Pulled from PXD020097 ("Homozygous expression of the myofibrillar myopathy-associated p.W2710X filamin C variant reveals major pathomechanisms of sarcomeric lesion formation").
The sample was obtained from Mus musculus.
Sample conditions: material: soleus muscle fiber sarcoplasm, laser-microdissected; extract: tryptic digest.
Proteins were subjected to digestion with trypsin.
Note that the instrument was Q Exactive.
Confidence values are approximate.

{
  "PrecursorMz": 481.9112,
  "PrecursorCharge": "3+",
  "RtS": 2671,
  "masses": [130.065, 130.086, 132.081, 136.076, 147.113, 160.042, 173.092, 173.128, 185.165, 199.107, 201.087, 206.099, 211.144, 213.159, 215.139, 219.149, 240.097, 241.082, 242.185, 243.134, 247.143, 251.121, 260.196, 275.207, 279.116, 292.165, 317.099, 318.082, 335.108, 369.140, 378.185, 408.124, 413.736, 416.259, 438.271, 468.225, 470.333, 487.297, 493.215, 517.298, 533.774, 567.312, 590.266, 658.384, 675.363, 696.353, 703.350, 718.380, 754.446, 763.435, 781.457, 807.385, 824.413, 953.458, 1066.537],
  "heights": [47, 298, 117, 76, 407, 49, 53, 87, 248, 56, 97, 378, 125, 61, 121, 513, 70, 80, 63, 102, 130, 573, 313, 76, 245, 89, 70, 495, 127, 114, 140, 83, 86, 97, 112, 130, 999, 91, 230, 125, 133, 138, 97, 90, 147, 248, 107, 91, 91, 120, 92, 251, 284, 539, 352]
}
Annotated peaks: y(1) (147.11); y(2) (275.21); y(3) (438.27); y(4) (567.31); y(5) (696.35); y(6) (824.41); y(7) (953.46); y(8) (1066.54); y(8)^2 (533.77); b(2) (279.12); b(3) (378.19); y(1)-17 (130.09); y(6)-17 (807.39); y(7)-18^2 (468.23); a(2) (251.12); immonium Y (136.08)
Candidate sequences:
- MFVLEQEEYKK (confident, 99%)
Elemental formula: C66H102N14O20S; Calculated mass: 1442.7116 Da; Bonds covered: 9 of 10; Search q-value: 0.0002; Peptide ends: one end was not made by the enzyme; Stretches of unproven order: M1-F2